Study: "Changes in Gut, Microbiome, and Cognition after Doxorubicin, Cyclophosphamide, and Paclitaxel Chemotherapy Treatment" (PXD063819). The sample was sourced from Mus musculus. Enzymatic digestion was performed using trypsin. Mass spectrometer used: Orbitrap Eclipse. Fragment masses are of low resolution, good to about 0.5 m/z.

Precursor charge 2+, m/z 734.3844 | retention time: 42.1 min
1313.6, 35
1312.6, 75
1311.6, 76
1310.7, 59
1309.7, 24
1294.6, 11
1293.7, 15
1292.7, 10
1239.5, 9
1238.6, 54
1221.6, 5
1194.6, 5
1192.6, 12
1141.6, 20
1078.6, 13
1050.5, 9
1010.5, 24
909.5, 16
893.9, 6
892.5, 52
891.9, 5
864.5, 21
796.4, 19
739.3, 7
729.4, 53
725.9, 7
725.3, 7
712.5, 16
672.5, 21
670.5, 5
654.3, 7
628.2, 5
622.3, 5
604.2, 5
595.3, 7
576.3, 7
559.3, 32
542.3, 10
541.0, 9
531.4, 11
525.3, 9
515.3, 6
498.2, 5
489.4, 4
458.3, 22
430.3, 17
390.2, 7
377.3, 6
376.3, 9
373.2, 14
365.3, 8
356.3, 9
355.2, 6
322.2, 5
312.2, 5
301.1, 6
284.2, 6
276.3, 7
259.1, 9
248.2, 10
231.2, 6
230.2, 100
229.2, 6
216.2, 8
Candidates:
- (+229.16)-PMTLGYWNTR	0.99
Modifications: a TMT 6/10/11-plex tag on the N-terminus | Precursor error: -0.0 ppm | Intensity explained: 41% | Bonds covered: 9 of 9 | Organism: Mus musculus | Order not shown by the fragments: none
Assigned peaks: 259.1: y2-17; 276.3: y2; 373.2: y3-17; 390.2: y3; 430.3: a2; 458.3: b2; 531.4: a3; 542.3: b3-17; 559.3: b3; 576.3: y4; 654.3: b4-18; 672.5: b4; 729.4: b5; 739.3: y5; 796.4: y6; 864.5: a6; 892.5: b6; 909.5: y7; 1010.5: y8; 1050.5: a7; 1078.6: b7; 1141.6: y9; 1192.6: b8; 1293.7: b9; 1294.6: b9 isotope